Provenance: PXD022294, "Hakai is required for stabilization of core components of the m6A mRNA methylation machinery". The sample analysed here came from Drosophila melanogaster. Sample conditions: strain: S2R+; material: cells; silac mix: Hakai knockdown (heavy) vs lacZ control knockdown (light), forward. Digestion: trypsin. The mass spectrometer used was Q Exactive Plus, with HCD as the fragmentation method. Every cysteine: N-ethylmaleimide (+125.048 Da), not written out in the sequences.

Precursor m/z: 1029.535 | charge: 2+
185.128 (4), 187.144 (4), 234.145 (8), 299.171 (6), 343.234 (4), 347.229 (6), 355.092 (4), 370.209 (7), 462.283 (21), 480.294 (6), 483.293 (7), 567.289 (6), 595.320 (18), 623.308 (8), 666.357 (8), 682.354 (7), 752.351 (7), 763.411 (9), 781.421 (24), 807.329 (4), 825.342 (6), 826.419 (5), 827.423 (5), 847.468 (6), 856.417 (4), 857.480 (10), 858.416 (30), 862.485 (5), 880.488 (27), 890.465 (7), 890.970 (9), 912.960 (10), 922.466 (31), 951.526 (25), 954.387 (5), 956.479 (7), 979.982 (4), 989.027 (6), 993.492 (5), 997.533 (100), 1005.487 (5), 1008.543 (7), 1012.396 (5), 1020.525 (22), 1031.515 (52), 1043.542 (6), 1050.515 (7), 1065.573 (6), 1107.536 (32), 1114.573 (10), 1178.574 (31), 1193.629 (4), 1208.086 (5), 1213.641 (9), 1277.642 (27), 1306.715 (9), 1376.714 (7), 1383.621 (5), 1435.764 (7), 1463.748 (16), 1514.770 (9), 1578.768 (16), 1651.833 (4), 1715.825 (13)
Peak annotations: 185.128 is int(AI); 187.144 is a2; 234.145 is y2; 299.171 is int(GGAI); 343.234 is b3; 347.229 is y3; 462.283 is b4-H2O; 480.294 is b4; 595.320 is b5; 623.308 is y5; 682.354 is b6; 752.351 is y6; 763.411 is b7-H2O; 781.421 is b7; 826.419 is y17-CH4SO++; 856.417 is b17++; 858.416 is y17++; 862.485 is b8-H2O; 880.488 is b8; 890.465 is y18-CH4SO++; 890.970 is y18-CH4SO++ M+1; 912.960 is b18++; 922.466 is y18++; 951.526 is b9; 956.479 is b19++; 993.492 is y9; 997.533 is parent-CH4SO++; 1008.543 is b10; 1020.525 is parent-H2O++; 1043.542 is y11-CH4SO; 1050.515 is y10; 1065.573 is b11; 1107.536 is y11; 1114.573 is y12-CH4SO; 1178.574 is y12; 1193.629 is b13; 1213.641 is y13-CH4SO; 1277.642 is y13; 1306.715 is b14; 1376.714 is y14; 1435.764 is b15; 1463.748 is y15; 1514.770 is y16-CH4SO; 1578.768 is y16; 1651.833 is y17-CH4SO; 1715.825 is y17
Plausible peptides:
1. TIKHDSVVAGGGAIEM(+15.99)ELSK, firm
Elemental formula: C87H148N24O31S
Explained intensity: 81%
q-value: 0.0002
Source protein: T-complex protein 1 subunit eta (CCT7, Q9VHL2)
Organism: Drosophila melanogaster